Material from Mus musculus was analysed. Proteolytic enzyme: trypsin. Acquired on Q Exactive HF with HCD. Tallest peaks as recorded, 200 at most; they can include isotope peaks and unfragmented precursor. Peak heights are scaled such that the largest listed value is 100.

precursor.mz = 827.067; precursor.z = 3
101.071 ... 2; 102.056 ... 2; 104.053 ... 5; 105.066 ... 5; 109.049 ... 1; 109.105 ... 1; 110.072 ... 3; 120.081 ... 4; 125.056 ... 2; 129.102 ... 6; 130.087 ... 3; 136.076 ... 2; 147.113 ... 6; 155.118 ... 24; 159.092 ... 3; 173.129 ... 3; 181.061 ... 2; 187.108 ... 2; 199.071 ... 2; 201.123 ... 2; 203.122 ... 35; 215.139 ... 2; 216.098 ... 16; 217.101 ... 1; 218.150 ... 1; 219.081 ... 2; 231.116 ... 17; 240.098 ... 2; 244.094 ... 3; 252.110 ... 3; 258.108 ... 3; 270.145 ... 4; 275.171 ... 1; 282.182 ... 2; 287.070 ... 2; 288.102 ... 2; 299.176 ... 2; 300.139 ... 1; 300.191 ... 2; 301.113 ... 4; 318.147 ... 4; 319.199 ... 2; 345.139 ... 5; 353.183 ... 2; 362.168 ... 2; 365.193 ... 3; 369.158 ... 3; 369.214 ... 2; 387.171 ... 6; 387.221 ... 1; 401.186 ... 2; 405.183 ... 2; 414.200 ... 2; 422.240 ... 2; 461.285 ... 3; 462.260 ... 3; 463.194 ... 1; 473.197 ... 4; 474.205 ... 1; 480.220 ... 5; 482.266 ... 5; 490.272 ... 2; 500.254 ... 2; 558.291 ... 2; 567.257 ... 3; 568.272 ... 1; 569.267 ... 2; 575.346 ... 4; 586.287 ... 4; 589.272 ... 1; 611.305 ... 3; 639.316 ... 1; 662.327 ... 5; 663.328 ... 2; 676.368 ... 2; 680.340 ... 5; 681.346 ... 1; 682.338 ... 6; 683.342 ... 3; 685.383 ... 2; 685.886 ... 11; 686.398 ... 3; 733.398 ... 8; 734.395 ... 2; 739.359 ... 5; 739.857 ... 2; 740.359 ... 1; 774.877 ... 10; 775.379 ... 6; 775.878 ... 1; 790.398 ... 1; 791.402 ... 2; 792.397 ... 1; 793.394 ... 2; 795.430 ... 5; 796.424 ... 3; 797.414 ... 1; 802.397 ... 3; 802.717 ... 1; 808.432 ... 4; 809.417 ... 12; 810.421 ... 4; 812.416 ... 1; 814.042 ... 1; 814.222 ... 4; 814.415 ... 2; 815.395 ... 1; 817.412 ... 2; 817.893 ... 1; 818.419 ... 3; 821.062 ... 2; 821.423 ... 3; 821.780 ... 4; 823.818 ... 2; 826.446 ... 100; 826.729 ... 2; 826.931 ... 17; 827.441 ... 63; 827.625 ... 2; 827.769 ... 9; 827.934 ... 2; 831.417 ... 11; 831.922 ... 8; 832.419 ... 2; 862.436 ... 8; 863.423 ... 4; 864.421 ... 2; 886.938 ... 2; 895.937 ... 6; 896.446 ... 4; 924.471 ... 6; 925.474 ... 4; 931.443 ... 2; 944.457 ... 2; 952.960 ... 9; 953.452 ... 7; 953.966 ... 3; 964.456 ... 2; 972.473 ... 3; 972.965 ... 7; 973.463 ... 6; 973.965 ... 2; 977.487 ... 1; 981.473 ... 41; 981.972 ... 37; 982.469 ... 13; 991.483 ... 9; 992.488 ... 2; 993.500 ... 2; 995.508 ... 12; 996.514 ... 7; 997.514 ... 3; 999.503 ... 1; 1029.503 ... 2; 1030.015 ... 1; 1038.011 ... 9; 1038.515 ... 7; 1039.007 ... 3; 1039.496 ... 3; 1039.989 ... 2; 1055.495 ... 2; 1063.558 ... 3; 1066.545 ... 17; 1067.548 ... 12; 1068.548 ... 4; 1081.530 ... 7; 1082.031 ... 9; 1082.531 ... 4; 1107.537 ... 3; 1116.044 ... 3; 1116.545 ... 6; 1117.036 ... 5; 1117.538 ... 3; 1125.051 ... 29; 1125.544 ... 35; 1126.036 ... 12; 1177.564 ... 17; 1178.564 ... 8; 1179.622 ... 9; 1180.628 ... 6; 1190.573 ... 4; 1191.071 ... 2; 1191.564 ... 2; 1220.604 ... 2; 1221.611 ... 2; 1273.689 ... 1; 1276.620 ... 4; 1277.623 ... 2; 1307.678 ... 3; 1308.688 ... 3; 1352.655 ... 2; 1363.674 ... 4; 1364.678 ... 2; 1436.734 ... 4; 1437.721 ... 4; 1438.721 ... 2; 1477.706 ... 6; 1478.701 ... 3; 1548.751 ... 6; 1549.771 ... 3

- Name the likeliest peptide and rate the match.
  - VMSSIGNELANSVWEEGSQGRTK (99%)

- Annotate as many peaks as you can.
  147.11 is y1, 461.29 is y4, 676.37 is y6, 733.40 is y7, 862.44 is y8, 991.48 is y9, 1177.56 is y10, 1276.62 is y11, 1363.67 is y12, 682.34 is y12 2+, 1477.71 is y13, 739.36 is y13 2+, 1548.75 is y14, 774.88 is y14 2+, 831.42 is y15 2+, 895.94 is y16 2+, 952.96 is y17 2+, 981.47 is y18 2+, 1038.01 is y19 2+, 1081.53 is y20 2+, 1125.05 is y21 2+, 1190.57 is y22 2+, 231.12 is b2, 318.15 is b3, 405.18 is b4, 931.44 is b9, 1116.55 is b11, 129.10 is y1-H2O, 130.09 is y1-NH3, 886.94 is y16-H2O 2+, 944.46 is y17-NH3 2+, 972.47 is y18-H2O 2+, 972.97 is y18-NH3 2+, 1029.50 is y19-NH3 2+, 1116.04 is y21-H2O 2+, 300.14 is b3-H2O, 387.17 is b4-H2O, 500.25 is b5-H2O, 1107.54 is b21-H2O 2+, 203.12 is a2, 821.06 is precursor-H2O 3+, 173.13 is int(SI-CO), 187.11 is int(SV), 201.12 is int(SI), 216.10 is int(SQ), 219.08 is int(MS), 244.09 is int(NE), 301.11 is int(GNE), 414.20 is int(IGNE), 101.07 is imm. Q, 102.06 is imm. E, 104.05 is imm. M, 159.09 is imm. W, 217.10 is int(SQ) isotope, 734.40 is y7 isotope, 739.86 is y13 2+ isotope, 740.36 is y13 2+ 2nd isotope, 775.38 is y14 2+ isotope, 775.88 is y14 2+ 2nd isotope, 831.92 is y15 2+ isotope, 832.42 is y15 2+ 2nd isotope, 973.46 is y18-NH3 2+ isotope, 973.97 is y18-NH3 2+ 2nd isotope, 981.97 is y18 2+ isotope, 982.47 is y18 2+ 2nd isotope, 992.49 is y9 isotope, 1038.52 is y19 2+ isotope, 1082.03 is y20 2+ isotope, 1082.53 is y20 2+ 2nd isotope, 1125.54 is y21 2+ isotope, 1178.56 is y10 isotope, 1191.07 is y22 2+ isotope, 1191.56 is y22 2+ 2nd isotope, 1277.62 is y11 isotope, 1364.68 is y12 isotope, 1478.70 is y13 isotope

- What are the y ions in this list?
  y1, y4, y6, y7, y8, y9, y10, y11, y12, y13, y14, y15, y16, y17, y18, y19, y20, y21 and y22.

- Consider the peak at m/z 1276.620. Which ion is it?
  The signal at m/z 1276.620 is annotated y11: the last 11 residues (VWEEGSQGRTK), charge 1+.

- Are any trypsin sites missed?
  Number missed: 1, directly after R21.

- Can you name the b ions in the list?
  b2, b3, b4, b9 and b11.